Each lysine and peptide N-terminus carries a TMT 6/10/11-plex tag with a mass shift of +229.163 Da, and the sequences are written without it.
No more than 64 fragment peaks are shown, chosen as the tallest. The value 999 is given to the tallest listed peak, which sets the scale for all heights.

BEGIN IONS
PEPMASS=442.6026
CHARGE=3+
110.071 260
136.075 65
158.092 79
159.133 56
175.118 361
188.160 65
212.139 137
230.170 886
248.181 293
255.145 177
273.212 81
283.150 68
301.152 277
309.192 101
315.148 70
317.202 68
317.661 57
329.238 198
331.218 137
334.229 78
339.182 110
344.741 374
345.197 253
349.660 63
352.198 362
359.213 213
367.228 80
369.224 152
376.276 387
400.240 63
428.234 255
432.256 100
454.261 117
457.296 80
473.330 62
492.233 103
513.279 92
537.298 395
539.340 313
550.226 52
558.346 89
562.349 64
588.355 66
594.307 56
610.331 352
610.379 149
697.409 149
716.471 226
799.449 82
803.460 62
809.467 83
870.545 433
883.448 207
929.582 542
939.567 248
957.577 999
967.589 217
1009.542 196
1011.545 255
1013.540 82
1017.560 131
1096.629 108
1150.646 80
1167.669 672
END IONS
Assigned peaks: 158.092 = y1-NH3+; 175.118 = y1+; 230.170 = cleaved tag; 255.145 = y2-NH3+; 331.218 = a1+; 352.198 = y3-NH3+; 359.213 = b1+; 369.224 = y3+; 513.279 = y5+; 610.331 = y6+; 716.471 = b2+; 870.545 = b4+; 929.582 = a5+; 939.567 = b5-H2O+; 957.577 = b5+; 967.589 = y7+
Top hit: EKPGSPPR 99%
Modified residues: only the fixed ones | Calculated mass: 1324.7869 Da | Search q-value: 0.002 | Neutral mass: 1324.786 Da

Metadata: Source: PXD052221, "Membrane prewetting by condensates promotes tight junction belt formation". In terms of species, the sample is from Canis lupus familiaris. The sample: strain: MDCK-II. The digestion used trypsin. Recorded on Orbitrap Fusion Lumos.